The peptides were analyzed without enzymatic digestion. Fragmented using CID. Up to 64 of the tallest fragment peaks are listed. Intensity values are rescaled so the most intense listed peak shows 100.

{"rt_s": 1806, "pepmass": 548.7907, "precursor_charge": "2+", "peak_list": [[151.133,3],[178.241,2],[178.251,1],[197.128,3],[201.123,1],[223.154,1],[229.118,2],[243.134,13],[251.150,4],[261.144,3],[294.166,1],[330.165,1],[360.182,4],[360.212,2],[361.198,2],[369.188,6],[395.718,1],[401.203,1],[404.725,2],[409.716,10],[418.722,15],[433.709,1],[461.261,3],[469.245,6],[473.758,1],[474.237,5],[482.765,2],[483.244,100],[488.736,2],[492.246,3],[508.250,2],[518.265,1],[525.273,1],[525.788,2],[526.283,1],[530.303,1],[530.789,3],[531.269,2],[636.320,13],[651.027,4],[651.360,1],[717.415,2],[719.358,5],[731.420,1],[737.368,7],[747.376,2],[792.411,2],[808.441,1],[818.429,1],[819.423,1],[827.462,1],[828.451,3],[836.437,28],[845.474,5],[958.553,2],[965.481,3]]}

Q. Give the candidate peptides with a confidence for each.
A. HRNEVTVEL (prob. 0.99)

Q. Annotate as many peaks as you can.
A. 201.123 = int(VT), 229.118 = int(EV), 243.134 = y2-H2O, 261.144 = y2, 294.166 = b2, 330.165 = int(EVT), 360.182 = b6-H2O++, 360.212 = y3, 369.188 = b6++, 409.716 = b7-H2O++, 418.722 = b7++, 461.261 = y4, 474.237 = b8-H2O++, 483.244 = b8++, 636.320 = b5, 719.358 = b6-H2O, 737.368 = b6, 808.441 = a7, 818.429 = b7-H2O, 836.437 = b7, 965.481 = b8

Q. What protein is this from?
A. Importin subunit alpha-4 (KPNA3, O00505), residues 28 to 36.

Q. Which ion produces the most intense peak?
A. m/z 483.244 is labelled b8++, which refers to the first 8 residues (HRNEVTVE), charge 2+.

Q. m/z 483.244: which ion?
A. m/z 483.244, ion b8++, the first 8 residues (HRNEVTVE), charge 2+.

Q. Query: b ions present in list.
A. b2, b5, b6, b7 and b8.